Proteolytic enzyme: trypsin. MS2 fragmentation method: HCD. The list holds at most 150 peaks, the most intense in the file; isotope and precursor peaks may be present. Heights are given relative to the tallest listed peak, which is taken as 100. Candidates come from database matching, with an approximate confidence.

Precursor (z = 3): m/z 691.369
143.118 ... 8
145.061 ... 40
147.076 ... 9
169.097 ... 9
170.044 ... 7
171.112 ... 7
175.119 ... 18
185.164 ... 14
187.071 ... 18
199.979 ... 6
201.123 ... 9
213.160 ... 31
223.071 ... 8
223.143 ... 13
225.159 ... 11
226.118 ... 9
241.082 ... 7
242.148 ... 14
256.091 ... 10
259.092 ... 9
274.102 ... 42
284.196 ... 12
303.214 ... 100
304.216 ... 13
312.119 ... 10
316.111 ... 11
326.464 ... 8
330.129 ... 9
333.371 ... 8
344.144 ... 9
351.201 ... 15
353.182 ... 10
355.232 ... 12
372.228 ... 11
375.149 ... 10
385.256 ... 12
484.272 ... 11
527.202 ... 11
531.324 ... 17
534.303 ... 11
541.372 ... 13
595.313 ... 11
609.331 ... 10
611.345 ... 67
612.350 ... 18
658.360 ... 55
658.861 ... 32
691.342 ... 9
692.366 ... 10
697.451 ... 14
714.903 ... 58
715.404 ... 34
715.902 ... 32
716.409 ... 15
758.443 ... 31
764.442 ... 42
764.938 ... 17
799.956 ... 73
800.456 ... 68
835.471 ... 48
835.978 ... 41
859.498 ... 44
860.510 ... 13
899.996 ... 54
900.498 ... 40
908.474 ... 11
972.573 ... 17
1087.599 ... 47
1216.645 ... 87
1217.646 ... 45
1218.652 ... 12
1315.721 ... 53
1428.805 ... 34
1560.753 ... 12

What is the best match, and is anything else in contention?
SGEEAAVLVEDLTQVLDKR [confident, 99%]

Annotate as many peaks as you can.
143.118 -> internal AV-CO | 145.061 -> b2 | 171.112 -> internal AV | 175.119 -> y1 | 185.164 -> internal VL-CO | 187.071 -> internal GE | 213.160 -> internal VL | 241.082 -> internal EE-H2O | 242.148 -> internal AAV | 256.091 -> b3-H2O | 259.092 -> internal EE | 274.102 -> b3 | 284.196 -> internal AVL | 303.214 -> y2 | 304.216 -> y2 isotope | 312.119 -> internal EEA-H2O | 316.111 -> internal GEE | 330.129 -> internal EEA | 344.144 -> internal VED | 355.232 -> internal AAVL | 527.202 -> b6-H2O | 531.324 -> y4 | 658.360 -> y11 2+ | 658.861 -> y11 2+ isotope | 714.903 -> y12 2+ | 715.404 -> y12 2+ isotope | 715.902 -> y12 2+ 2nd isotope | 716.409 -> y12 2+ 3rd isotope | 758.443 -> y6 | 764.442 -> y13 2+ | 764.938 -> y13 2+ isotope | 799.956 -> y14 2+ | 800.456 -> y14 2+ isotope | 835.471 -> y15 2+ | 835.978 -> y15 2+ isotope | 859.498 -> y7 | 899.996 -> y16 2+ | 900.498 -> y16 2+ isotope | 972.573 -> y8 | 1087.599 -> y9 | 1216.645 -> y10 | 1217.646 -> y10 isotope | 1218.652 -> y10 2nd isotope | 1315.721 -> y11 | 1428.805 -> y12

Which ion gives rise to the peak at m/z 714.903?
The peak at m/z 714.903 belongs to y12 2+, i.e. the last 12 residues (LVEDLTQVLDKR), charge 2+.